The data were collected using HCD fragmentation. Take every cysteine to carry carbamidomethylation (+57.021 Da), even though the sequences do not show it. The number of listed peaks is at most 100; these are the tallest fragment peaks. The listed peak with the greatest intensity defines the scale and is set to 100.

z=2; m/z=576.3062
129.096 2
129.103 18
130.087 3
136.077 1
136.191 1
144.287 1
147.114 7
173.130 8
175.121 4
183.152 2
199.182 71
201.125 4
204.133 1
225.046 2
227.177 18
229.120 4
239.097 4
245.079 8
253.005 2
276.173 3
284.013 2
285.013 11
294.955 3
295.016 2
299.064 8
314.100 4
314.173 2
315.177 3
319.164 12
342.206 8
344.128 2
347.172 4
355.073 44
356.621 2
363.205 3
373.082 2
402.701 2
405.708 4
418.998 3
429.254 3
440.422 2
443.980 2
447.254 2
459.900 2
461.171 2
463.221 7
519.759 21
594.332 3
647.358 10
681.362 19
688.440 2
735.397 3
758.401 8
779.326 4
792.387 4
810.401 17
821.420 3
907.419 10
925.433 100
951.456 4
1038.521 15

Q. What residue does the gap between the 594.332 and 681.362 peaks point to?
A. The gap amounts to 87.030; the matching residue is serine (S) at residue mass 87.032.

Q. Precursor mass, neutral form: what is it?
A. 1150.598 Da, from (m/z − 1.00728) × 2.

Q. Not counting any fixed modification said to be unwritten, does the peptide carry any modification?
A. Negative.

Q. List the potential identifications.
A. LLDESFKGDK (prob. 0.99)

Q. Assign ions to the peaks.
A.
147.114 → y1
319.164 → y3
594.332 → y5
681.362 → y6
810.401 → y7
405.708 → y7^2+
925.433 → y8
463.221 → y8^2+
1038.521 → y9
519.759 → y9^2+
227.177 → b2
342.206 → b3
129.103 → y1-H2O
130.087 → y1-NH3
429.254 → y4-H2O
792.387 → y7-H2O
907.419 → y8-H2O
199.182 → a2
201.125 → internal LD-CO
229.120 → internal LD
245.079 → internal DE
276.173 → internal FK
363.205 → internal SFK

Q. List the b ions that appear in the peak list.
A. b2 and b3.

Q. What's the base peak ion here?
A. m/z 925.433 corresponds to y8, i.e. the last 8 residues (DESFKGDK), charge 1+.

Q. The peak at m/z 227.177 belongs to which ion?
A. That peak, m/z 227.177, is b2: the first 2 residues (LL), charge 1+.